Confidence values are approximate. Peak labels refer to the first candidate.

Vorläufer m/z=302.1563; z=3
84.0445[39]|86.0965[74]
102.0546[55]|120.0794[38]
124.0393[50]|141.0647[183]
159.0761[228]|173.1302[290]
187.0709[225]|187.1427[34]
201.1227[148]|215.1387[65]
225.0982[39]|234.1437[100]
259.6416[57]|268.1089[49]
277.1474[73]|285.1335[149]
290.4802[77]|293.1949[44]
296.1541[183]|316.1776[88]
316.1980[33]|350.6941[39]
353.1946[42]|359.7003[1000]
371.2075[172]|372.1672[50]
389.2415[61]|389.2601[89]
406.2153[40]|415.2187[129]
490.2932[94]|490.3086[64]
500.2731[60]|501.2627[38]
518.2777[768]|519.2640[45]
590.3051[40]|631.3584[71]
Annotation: {"y2": 234.1437, "y3": 371.2075, "y4": 518.2777, "y4^2+": 259.6416, "y5": 631.3584, "y5^2+": 316.1776, "y6^2+": 359.7003, "b2": 187.0709, "y3-H2O": 353.1946, "y4-H2O": 500.2731, "y6-H2O^2+": 350.6941, "y7-H2O^2+": 415.2187, "a2": 159.0761, "parent-H2O^3+": 296.1541, "internal SL-CO": 173.1302, "internal SL": 201.1227, "internal HS": 225.0982, "internal FH": 285.1335, "internal FHS": 372.1672, "E-H2O immonium": 84.0445, "L/I immonium": 86.0965, "E immonium": 102.0546, "F immonium": 120.0794}
Best hit: GESLFHSK
Confidence in the match: very strong
Other contenders: nothing close
Formula: C40H61N11O13
Mass error: +2.2 ppm
Explained intensity: 79%
Protein match: Epithelial cell adhesion molecule (EPCAM, P16422)
Location: 222-229
Neutral mass: 903.447 Da

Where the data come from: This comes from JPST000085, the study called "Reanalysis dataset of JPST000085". Sample organism: Homo sapiens. Enzyme used for proteolysis: trypsin. The spectra were recorded on TripleTOF 5600.